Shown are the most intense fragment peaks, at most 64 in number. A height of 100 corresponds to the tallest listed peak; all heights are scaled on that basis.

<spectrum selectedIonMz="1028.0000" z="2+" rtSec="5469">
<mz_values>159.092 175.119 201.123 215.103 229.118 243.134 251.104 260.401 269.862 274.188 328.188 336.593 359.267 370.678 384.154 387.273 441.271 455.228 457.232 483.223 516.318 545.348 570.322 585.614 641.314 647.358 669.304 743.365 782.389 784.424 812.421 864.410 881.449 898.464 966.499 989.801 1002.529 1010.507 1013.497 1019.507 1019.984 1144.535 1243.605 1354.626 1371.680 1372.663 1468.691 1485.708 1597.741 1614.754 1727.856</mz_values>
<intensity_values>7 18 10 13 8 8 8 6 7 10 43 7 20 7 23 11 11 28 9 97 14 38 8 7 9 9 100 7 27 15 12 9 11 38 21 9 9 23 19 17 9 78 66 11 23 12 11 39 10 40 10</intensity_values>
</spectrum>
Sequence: VDILENQVMDNHMELVR
P(correct): 0.99
Could also be: n/a
Formula: C86H143N25O29S2
Monoisotopic mass: 2053.9925 Da
Cleavages seen: 15 of 16
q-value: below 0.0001
Source protein: Glutathione S-transferase Mu 5 (GSTM5, P46439)
Precursor neutral mass: 2053.985 Da
Order not shown by the fragments: V1-D2
Fragment ions:
m/z 175.12: y1
m/z 274.19: y2
m/z 387.27: y3
m/z 516.32: y4
m/z 647.36: y5
m/z 784.42: y6
m/z 898.46: y7
m/z 1013.50: y8
m/z 1144.54: y9
m/z 1243.61: y10
m/z 1371.68: y11
m/z 1485.71: y12
m/z 743.37: y12²⁺
m/z 1614.75: y13
m/z 1727.86: y14
m/z 864.41: y14²⁺
m/z 215.10: b2
m/z 328.19: b3
m/z 441.27: b4
m/z 570.32: b5
m/z 812.42: b7
m/z 881.45: y7-NH3
m/z 1354.63: y11-NH3
m/z 1468.69: y12-NH3
m/z 1597.74: y13-NH3
m/z 1019.51: p-NH3²⁺
m/z 201.12: internal DI-CO
m/z 229.12: internal DI
m/z 243.13: internal LE

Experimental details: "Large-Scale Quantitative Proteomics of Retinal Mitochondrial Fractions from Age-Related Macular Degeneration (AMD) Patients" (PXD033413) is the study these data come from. Species of origin: Homo sapiens. Recorded for this sample: material: retinal pigment epithelium, organelle-enriched fraction; clinical group: early AMD (Minnesota Grading System stage 2). Enzyme used for proteolysis: trypsin. MS used: Orbitrap Fusion Lumos.